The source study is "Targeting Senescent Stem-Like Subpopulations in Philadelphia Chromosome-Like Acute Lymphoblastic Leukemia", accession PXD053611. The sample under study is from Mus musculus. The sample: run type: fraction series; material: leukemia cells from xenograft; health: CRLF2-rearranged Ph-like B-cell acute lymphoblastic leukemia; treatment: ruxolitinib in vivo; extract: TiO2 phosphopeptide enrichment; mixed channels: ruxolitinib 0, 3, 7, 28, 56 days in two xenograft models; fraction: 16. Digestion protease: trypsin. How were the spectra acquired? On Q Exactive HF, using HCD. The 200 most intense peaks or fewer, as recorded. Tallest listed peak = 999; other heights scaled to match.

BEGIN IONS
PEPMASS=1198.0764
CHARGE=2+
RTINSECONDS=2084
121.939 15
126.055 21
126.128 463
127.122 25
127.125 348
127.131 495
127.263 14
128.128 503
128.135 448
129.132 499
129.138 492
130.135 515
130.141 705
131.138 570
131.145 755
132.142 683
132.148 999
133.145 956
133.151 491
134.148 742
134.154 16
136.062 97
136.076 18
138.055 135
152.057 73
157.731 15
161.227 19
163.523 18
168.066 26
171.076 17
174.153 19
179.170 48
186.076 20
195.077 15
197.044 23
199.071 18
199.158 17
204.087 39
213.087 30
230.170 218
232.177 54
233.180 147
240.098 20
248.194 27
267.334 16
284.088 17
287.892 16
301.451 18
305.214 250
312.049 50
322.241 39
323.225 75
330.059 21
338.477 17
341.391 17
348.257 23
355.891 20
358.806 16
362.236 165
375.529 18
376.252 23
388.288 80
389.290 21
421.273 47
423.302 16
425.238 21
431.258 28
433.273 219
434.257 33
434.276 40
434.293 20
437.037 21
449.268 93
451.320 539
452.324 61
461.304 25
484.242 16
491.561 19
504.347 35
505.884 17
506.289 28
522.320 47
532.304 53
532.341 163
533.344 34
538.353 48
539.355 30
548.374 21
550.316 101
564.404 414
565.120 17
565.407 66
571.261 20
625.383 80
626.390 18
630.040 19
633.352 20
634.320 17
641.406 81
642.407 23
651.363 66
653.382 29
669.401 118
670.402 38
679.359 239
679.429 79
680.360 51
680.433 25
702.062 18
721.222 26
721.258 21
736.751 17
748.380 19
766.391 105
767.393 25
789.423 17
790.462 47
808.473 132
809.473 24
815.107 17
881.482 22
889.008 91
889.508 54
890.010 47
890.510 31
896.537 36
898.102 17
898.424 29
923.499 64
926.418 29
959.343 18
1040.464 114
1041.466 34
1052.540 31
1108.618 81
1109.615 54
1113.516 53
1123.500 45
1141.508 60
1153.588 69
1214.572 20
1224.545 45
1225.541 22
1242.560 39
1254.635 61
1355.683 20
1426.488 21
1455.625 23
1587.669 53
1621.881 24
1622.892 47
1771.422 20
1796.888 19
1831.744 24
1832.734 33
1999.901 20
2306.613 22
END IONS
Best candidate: [TMTpro]-GSTESC[Carbamidomethyl]NTTTEDEDLK[TMTpro] (99%)
Elemental formula: C84[13C]14H161N21[15N]4O41S
Calculated mass: 2394.1354 Da
Share of listed intensity explained: 78%
Backbone bonds with an ion: 15 of 15
Taxon: Mus musculus
Residues the ladder does not order: none
Assignments: reporter ion (132.148); reporter ion (133.145); reporter ion (131.145); reporter ion (134.148); reporter ion (130.141); reporter ion (132.142); reporter ion (131.138); y1 (451.320); reporter ion (130.135); reporter ion (128.128); reporter ion (129.132); reporter ion (127.131); reporter ion (129.138); reporter ion (133.151); reporter ion (126.128); reporter ion (128.135); y2 (564.404); reporter ion (127.125); intact tag (305.214); b4 (679.359); b1 (362.236); y4 (808.473); b7 (1040.464); b5 (766.391); b3 (550.316); b2 (449.268); y3 (679.429); y7 (1153.588); y2 iso1 (565.407); a4 (651.363); y5 (923.499); y8 (1254.635); y1 iso1 (452.324); b8 (1141.508); b3-H2O (532.304); a8 (1113.516); b12 (1587.669); b4 iso1 (680.360); a2 (421.273); a3 (522.320); y4-H2O (790.462); b8-H2O (1123.500); b9-H2O (1224.545); b9 (1242.560); b7 iso1 (1041.466); b14 iso1 (1832.734); y6 (1052.540); b6 (926.418); a6 (898.424); b2-H2O (431.258); reporter ion (127.122); b5 iso1 (767.393); y3 iso1 (680.433); y4 iso1 (809.473); b14 (1831.744); b11-NH3 (1455.625); b9-H2O iso1 (1225.541); y1-NH3 (434.293); y9 (1355.683); b5-H2O (748.380); reporter ion (134.154)